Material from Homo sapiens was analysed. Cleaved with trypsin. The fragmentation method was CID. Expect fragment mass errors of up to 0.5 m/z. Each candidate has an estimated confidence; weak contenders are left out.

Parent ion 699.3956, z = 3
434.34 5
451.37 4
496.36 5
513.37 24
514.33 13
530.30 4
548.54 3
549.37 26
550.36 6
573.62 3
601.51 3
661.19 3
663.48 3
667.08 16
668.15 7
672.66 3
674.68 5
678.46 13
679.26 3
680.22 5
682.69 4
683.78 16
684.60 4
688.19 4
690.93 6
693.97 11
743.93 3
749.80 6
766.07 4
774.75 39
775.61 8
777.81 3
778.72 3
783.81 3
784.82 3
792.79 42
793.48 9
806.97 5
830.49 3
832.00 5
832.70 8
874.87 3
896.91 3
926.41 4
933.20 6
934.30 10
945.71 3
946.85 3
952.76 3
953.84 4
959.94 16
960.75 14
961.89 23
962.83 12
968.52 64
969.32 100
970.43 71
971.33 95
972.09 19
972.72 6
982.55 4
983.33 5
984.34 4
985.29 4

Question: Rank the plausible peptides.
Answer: (tmtpro)-EDNSSNSLK(tmtpro)PGLAR (99%)

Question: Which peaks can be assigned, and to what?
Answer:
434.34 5 b1
451.37 4 ?
496.36 5 ?
513.37 24 y5
514.33 13 ?
530.30 4 ?
548.54 3 ?
549.37 26 b2
550.36 6 b2 isotope
573.62 3 ?
601.51 3 ?
661.19 3 ?
663.48 3 ?
667.08 16 ?
668.15 7 ?
672.66 3 ?
674.68 5 ?
678.46 13 ?
679.26 3 ?
680.22 5 ?
682.69 4 ?
683.78 16 ?
684.60 4 ?
688.19 4 ?
690.93 6 ?
693.97 11 ?
743.93 3 ?
749.80 6 ?
766.07 4 ?
774.75 39 y12++
775.61 8 ?
777.81 3 ?
778.72 3 ?
783.81 3 ?
784.82 3 ?
792.79 42 b9++
793.48 9 ?
806.97 5 ?
830.49 3 ?
832.00 5 ?
832.70 8 ?
874.87 3 ?
896.91 3 ?
926.41 4 ?
933.20 6 ?
934.30 10 b6-NH3
945.71 3 y6
946.85 3 ?
952.76 3 ?
953.84 4 ?
959.94 16 ?
960.75 14 ?
961.89 23 b13++
962.83 12 ?
968.52 64 ?
969.32 100 ?
970.43 71 ?
971.33 95 ?
972.09 19 ?
972.72 6 ?
982.55 4 ?
983.33 5 ?
984.34 4 ?
985.29 4 ?

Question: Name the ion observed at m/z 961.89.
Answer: The ion b13++ gives the peak at m/z 961.89; it corresponds to the first 13 residues (EDNSSNSLKPGLA), charge 2+.